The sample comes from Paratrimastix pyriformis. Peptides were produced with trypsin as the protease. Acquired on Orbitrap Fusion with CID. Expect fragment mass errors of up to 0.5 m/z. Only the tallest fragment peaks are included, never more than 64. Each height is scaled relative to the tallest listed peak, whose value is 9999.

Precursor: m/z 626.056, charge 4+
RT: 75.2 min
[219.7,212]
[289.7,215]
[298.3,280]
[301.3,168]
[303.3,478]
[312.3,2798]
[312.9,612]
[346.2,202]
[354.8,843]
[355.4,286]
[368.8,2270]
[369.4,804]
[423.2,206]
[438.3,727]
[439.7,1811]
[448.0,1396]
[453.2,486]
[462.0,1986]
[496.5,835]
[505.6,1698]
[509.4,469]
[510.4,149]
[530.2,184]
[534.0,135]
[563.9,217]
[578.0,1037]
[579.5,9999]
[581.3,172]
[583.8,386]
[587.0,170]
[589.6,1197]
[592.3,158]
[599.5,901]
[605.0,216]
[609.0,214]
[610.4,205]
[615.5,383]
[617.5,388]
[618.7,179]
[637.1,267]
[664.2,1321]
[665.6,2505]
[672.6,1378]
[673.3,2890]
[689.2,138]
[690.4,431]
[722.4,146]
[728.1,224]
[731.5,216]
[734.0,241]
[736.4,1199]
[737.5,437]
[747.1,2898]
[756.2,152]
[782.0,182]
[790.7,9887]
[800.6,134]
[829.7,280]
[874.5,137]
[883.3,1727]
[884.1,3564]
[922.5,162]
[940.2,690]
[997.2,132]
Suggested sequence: [+229.1629]-AHANLWSYGDVRPDEEEQR (0.99)
Mods: a TMT 6/10/11-plex tag on the N-terminus
Theoretical neutral mass: 2500.1934 Da
Matched intensity: 68%
Cleavages seen: 11 of 18
From protein: Ribonuclease TUDOR 1 (PAPYR_394, A0ABQ8UVL2)
Location: 888-906
Peak assignments: 219.7 is b2(2+); 303.3 is y2; 312.3 is b4(2+); 368.8 is b5(2+); 438.3 is b2; 462.0 is b6(2+); 505.6 is b7(2+); 509.4 is b3; 510.4 is b3+i; 579.5 is y9(2+); 589.6 is y14(3+); 615.5 is b9(2+); 637.1 is y10(2+); 665.6 is y11(2+); 673.3 is y5-17 or b10(2+); 690.4 is y5; 736.4 is b5; 737.5 is b5+i; 747.1 is y12(2+); 790.7 is y13(2+); 883.3 is y14(2+); 940.2 is y15(2+)